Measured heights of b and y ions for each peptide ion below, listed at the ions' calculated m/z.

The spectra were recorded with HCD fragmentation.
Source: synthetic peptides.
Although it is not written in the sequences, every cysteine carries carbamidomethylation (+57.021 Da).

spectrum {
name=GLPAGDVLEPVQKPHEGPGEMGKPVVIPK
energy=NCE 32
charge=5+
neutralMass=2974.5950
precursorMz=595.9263
|| M/Z || Int. || label ||
|| 244.166 || 999 || y2 ||
|| 708.726 || 919 || y20^3+ ||
|| 652.439 || 302 || y6 ||
|| 836.448 || 297 || y16^2+ ||
|| 171.113 || 215 || b2 ||
|| 147.113 || 146 || y1 ||
|| 1062.585 || 128 || y20^2+ ||
|| 326.723 || 107 || y6^2+ ||
|| 676.375 || 106 || y19^3+ ||
|| 357.250 || 92 || y3 ||
|| 643.352 || 80 || y18^3+ ||
|| 719.392 || 80 || y14^2+ ||
|| 654.871 || 72 || y13^2+ ||
|| 964.525 || 61 || y18^2+ ||
|| 879.807 || 61 || y25^3+ ||
|| 789.435 || 53 || y22^3+ ||
|| 484.802 || 51 || y9^2+ ||
|| 834.441 || 48 || b16^2+ ||
|| 751.740 || 48 || y21^3+ ||
|| 900.495 || 47 || y17^2+ ||
|| 787.922 || 44 || y15^2+ ||
|| 626.360 || 42 || y12^2+ ||
|| 557.968 || 39 || y16^3+ ||
|| 456.318 || 37 || y4 ||
|| 610.320 || 31 || b7 ||
|| 268.166 || 29 || b3 ||
|| 600.666 || 28 || y17^3+ ||
|| 968.596 || 28 || y9 ||
|| 939.989 || 27 || b19^2+ ||
|| 339.203 || 24 || b4 ||
|| 903.486 || 24 || y26^3+ ||
|| 822.458 || 23 || y23^3+ ||
|| 417.909 || 19 || y12^3+ ||
|| 555.386 || 19 || y5 ||
|| 775.395 || 17 || b23^3+ ||
|| 1308.734 || 17 || y13 ||
|| 1671.889 || 17 || y16 ||
|| 525.617 || 17 || y15^3+ ||
|| 807.746 || 15 || b24^3+ ||
|| 390.771 || 13 || y7^2+ ||
|| 1176.626 || 13 || b12 ||
|| 1097.639 || 12 || y10 ||
}

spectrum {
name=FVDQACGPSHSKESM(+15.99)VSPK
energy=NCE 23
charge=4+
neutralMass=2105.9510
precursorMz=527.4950
|| M/Z || Int. || label ||
|| 620.945 || 999 || y17^3+ ||
|| 621.938 || 175 || b17^3+ ||
|| 247.144 || 165 || b2 ||
|| 809.372 || 130 || y15^2+ ||
|| 653.968 || 121 || y18^3+ ||
|| 693.838 || 74 || y13^2+ ||
|| 773.853 || 71 || y14^2+ ||
|| 539.917 || 65 || y15^3+ ||
|| 516.238 || 59 || y14^3+ ||
|| 582.603 || 53 || y16^3+ ||
|| 362.171 || 25 || b3 ||
|| 665.327 || 24 || y12^2+ ||
|| 462.894 || 17 || y13^3+ ||
|| 573.285 || 13 || y10^2+ ||
|| 490.230 || 12 || b4 ||
|| 504.755 || 11 || y9^2+ ||
|| 561.267 || 8 || b5 ||
|| 244.166 || 6 || y2 ||
|| 616.801 || 5 || y11^2+ ||
|| 793.376 || 5 || y7 ||
|| 765.836 || 4 || b14^2+ ||
|| 873.401 || 4 || y16^2+ ||
|| 930.914 || 3 || y17^2+ ||
|| 147.113 || 3 || y1 ||
|| 443.887 || 2 || y12^3+ ||
|| 430.266 || 2 || y4 ||
}

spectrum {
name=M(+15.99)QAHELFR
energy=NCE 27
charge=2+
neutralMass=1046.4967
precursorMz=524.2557
|| M/Z || Int. || label ||
|| 772.410 || 999 || y6 ||
|| 701.373 || 909 || y5 ||
|| 564.314 || 520 || y4 ||
|| 276.101 || 506 || b2 ||
|| 347.138 || 352 || b3 ||
|| 435.271 || 274 || y3 ||
|| 386.709 || 263 || y6^2+ ||
|| 175.119 || 248 || y1 ||
|| 351.190 || 223 || y5^2+ ||
|| 322.187 || 159 || y2 ||
|| 613.240 || 115 || b5 ||
|| 900.469 || 104 || y7 ||
|| 726.324 || 78 || b6 ||
|| 873.392 || 70 || b7 ||
|| 363.666 || 6 || b6^2+ ||
|| 437.200 || 5 || b7^2+ ||
}

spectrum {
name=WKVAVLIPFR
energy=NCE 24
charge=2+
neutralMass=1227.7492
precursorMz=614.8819
|| M/Z || Int. || label ||
|| 914.582 || 999 || y8 ||
|| 815.514 || 642 || y7 ||
|| 315.182 || 390 || b2 ||
|| 645.408 || 353 || y5 ||
|| 414.250 || 311 || b3 ||
|| 744.477 || 228 || y6 ||
|| 521.842 || 169 || y9^2+ ||
|| 532.324 || 163 || y4 ||
|| 419.240 || 162 || y3 ||
|| 584.355 || 147 || b5 ||
|| 810.524 || 134 || b7 ||
|| 697.440 || 121 || b6 ||
|| 485.287 || 90 || b4 ||
|| 175.119 || 18 || y1 ||
|| 1054.645 || 16 || b9 ||
}

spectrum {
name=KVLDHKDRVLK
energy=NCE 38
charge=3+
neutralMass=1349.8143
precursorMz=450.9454
|| M/Z || Int. || label ||
|| 630.393 || 999 || y5 ||
|| 448.277 || 921 || y7^2+ ||
|| 758.488 || 857 || y6 ||
|| 147.113 || 292 || y1 ||
|| 562.333 || 268 || y9^2+ ||
|| 515.366 || 267 || y4 ||
|| 611.867 || 239 || y10^2+ ||
|| 1010.574 || 232 || y8 ||
|| 895.547 || 228 || y7 ||
|| 505.791 || 193 || y8^2+ ||
|| 361.221 || 169 || b6^2+ ||
|| 260.197 || 125 || y2 ||
|| 496.785 || 120 || b8^2+ ||
|| 456.282 || 114 || b4 ||
|| 721.436 || 92 || b6 ||
|| 602.862 || 87 || b10^2+ ||
|| 593.341 || 76 || b5 ||
|| 418.735 || 74 || b7^2+ ||
|| 836.462 || 73 || b7 ||
|| 992.564 || 54 || b8 ||
|| 379.748 || 44 || y6^2+ ||
|| 359.265 || 35 || y3 ||
|| 341.255 || 33 || b3 ||
|| 228.171 || 31 || b2 ||
}

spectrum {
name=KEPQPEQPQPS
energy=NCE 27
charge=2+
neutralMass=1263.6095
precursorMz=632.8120
|| M/Z || Int. || label ||
|| 203.103 || 999 || y2 ||
|| 1062.521 || 999 || b9 ||
|| 837.410 || 495 || b7 ||
|| 483.256 || 269 || b4 ||
|| 428.214 || 132 || y4 ||
|| 782.368 || 112 || y7 ||
|| 531.764 || 94 || b9^2+ ||
|| 1007.479 || 56 || y9 ||
|| 709.352 || 54 || b6 ||
|| 419.209 || 46 || b7^2+ ||
|| 467.735 || 33 || b8^2+ ||
|| 258.145 || 27 || b2 ||
}